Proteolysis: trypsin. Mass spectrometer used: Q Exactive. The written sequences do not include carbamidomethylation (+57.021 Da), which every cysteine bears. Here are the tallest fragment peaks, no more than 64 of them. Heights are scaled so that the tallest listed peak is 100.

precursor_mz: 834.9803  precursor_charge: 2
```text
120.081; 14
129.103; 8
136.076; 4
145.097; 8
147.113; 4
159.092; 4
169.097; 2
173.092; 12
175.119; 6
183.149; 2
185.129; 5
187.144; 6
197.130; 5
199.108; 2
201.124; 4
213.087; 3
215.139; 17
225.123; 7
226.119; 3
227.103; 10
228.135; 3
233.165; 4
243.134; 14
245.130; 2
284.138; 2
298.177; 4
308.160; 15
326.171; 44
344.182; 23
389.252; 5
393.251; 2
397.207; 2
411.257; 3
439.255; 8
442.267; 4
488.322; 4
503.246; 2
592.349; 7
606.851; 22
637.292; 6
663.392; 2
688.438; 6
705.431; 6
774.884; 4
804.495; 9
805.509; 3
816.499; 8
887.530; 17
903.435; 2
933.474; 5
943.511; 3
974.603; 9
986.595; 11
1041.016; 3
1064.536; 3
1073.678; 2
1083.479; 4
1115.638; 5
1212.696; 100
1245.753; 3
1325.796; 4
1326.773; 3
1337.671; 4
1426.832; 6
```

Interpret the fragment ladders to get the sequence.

The 2+ precursor ion, m/z 834.9803, has neutral mass 1667.946 Da.

y-ion series, C-terminus onward, starting at 19.018 (water plus a proton):
y1 175.119: +156.101 = R
y3 389.252: +214.133 = a gap consistent with L/I + T
y4 488.322: +99.070 = V
y6 688.438: +200.116 = a gap consistent with L/I + S, or T + V
y7 816.499: +128.061 = Q
y8 887.530: +71.031 = A
y9 986.595: +99.065 = V
y10 1115.638: +129.043 = E
y11 1212.696: +97.058 = P
y12 1325.796: +113.100 = L/I
y13 1426.832: +101.036 = T
Mass difference, last y ion to MH+: 242.12 = a gap consistent with E + L/I, or K + N, or N + Q

b series read N-terminus first; origin at a proton (1.007):
b2 243.134: +242.127 = a gap consistent with E + L/I, or K + N
b3 344.182: +101.048 = T

These singly charged ions give only part of the sequence: (242.127 Da)TLPEVAQ(200.116 Da)V(214.133 Da)R. Read L as L or I.

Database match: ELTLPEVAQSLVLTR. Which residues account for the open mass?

242.127 Da is EL, whose residues add up to 242.127.
200.116 Da is SL, whose residues add up to 200.116.
214.133 Da is LT, whose residues add up to 214.132.
Its calculated mass is 1667.946 Da, and the precursor gives 1667.946.

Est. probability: 0.99
Fragment annotation:
ion	m/z
y1	175.12
int. PE-CO	199.11
int. SL	201.12
a2	215.14
b2-H2O	225.12
int. PE	227.10
b2	243.13
b3-H2O	326.17
b3	344.18
y3	389.25
int. PEVA	397.21
b4-H2O	439.26
y4	488.32
y11++	606.85
y12++	663.39
y6	688.44
y7	816.50
y8	887.53
y9	986.60
y10	1115.64
y11	1212.70
y12	1325.80
y13	1426.83